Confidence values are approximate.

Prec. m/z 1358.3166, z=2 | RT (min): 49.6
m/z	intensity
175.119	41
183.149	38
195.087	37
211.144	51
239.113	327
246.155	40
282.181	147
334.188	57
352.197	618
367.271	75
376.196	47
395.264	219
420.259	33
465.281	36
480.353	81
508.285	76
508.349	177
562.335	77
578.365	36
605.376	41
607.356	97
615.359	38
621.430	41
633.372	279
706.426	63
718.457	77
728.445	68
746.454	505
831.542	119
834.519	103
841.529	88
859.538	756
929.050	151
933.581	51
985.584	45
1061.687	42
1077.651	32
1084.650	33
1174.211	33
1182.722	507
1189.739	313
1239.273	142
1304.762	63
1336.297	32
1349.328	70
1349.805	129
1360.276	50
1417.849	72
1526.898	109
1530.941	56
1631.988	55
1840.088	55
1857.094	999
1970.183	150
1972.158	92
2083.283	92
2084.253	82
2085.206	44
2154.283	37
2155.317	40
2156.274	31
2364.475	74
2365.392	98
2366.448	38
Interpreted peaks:
175.119: y1 +R
246.155: y2 +A
508.285: y4 +YV
607.356: y5 +V
706.426: y6 +V
834.519: y7 +K
933.581: y8 +V
1061.687: y9 +K
1189.739: y10 +Q
1304.762: y11 +D
1417.849: y12 +L
1530.941: y13 +L
1631.988: y14 +T
1857.094: y16 +PQ
929.050: y16²⁺
1970.183: y17 +L
985.584: y17²⁺
2083.283: y18 +L
2154.283: y19 +A
1077.651: y19²⁺
1182.722: y21²⁺ +PL
1239.273: y22²⁺ +L
239.113: b2 +TH
352.197: b3 +L
562.335: b5 +PL
633.372: b6 +A
746.454: b7 +L
859.538: b8 +L
1084.650: b10 +PQ
1526.898: b14
1840.088: y16-NH3
1174.211: y21-NH3²⁺
334.188: b3-H2O
615.359: b6-H2O
728.445: b7-H2O
841.529: b8-H2O
605.376: a6
718.457: a7
831.542: a8
1349.805: p-NH3²⁺
183.149: internal LP-CO
211.144: internal LP
282.181: internal PLA
395.264: internal LPLA
508.349: internal PLALL
Sequence: THLPLALLPQTLLDQKVKVVYVAR
ID confidence: very strong
Mods: none | Molecular formula: C127H215N33O32 | Precursor mass error: -0.9 ppm | Bonds covered: 19 of 23 | Stretches of unproven order: T1-H2, P4-L5, P9-Q10, Y21-V22

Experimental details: Biological source: Homo sapiens. Enzyme: trypsin. The technique used to fragment the peptides was HCD.